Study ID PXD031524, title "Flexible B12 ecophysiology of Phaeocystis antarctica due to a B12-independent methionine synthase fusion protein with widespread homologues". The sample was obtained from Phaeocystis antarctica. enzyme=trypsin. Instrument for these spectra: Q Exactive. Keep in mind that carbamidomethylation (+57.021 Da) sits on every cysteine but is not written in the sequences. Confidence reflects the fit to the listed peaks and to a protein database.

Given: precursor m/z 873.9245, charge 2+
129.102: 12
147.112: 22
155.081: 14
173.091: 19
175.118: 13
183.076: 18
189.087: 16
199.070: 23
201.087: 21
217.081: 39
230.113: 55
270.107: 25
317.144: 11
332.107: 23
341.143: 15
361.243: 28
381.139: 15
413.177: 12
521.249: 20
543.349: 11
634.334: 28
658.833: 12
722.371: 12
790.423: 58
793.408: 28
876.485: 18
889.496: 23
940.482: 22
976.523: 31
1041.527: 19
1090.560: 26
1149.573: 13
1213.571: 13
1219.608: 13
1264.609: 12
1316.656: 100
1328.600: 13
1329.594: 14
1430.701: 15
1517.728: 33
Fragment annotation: 175.118 -> y1 +R, 1316.656 -> y12, 658.833 -> y12(2+), 1430.701 -> y14 +GG, 1517.728 -> y15 +S, 230.113 -> b3 +SAA, 317.144 -> b4 +S, 1264.609 -> b13, 413.177 -> b6-18
Ranked matches:
1) SAASGGEGVFCIKHGGGR (prob. 90%)
Theoretical neutral mass: 1745.8268 Da; Cleavages seen: 5 of 17; Taxon: Phaeocystis antarctica; Measured neutral mass: 1745.834 Da